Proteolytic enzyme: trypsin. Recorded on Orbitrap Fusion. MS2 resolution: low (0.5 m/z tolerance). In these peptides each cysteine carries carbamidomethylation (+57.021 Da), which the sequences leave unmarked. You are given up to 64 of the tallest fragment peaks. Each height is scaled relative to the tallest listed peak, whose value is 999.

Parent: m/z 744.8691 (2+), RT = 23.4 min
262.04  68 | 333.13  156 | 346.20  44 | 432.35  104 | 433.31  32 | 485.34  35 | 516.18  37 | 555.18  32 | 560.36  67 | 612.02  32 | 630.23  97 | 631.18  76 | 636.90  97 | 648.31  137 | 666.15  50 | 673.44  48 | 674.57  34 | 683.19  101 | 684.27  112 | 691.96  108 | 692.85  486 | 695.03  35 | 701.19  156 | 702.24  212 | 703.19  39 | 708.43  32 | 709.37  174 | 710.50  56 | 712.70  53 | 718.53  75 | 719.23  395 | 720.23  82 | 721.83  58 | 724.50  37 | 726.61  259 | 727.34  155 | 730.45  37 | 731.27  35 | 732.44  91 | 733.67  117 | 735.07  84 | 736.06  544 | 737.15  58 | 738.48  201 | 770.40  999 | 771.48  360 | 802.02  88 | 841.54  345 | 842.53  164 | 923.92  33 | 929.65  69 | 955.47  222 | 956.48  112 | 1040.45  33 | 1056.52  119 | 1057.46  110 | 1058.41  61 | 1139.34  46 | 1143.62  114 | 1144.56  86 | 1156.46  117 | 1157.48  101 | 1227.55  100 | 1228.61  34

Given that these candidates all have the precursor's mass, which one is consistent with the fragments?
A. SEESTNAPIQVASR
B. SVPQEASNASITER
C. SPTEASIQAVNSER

A = SEESTNAPIQVASR. Matches among the b and y ions: 19 for A, 2 for B and 1 for C.

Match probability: 99%
Interpreted peaks: y2 (262.04); y3 (333.13); b3 (346.20); y4 (432.35); y4 isotope (433.31); b5-H2O (516.18); y5 (560.36); b6-H2O (630.23); y12++ (636.90); b6 (648.31); y6 (673.44); b7-H2O (701.19); b7-NH3 (702.24); b7-NH3 isotope (703.19); b7 (719.23); b7 isotope (720.23); precursor-H2O++ (736.06); y7 (770.40); y7 isotope (771.48); y8 (841.54); y8 isotope (842.53); y9 (955.47); y9 isotope (956.48); b10-NH3 (1040.45); y10 (1056.52); b10 (1057.46); b10 isotope (1058.41); y11 (1143.62); y11 isotope (1144.56); b11 (1156.46); b11 isotope (1157.48); b12 (1227.55); b12 isotope (1228.61)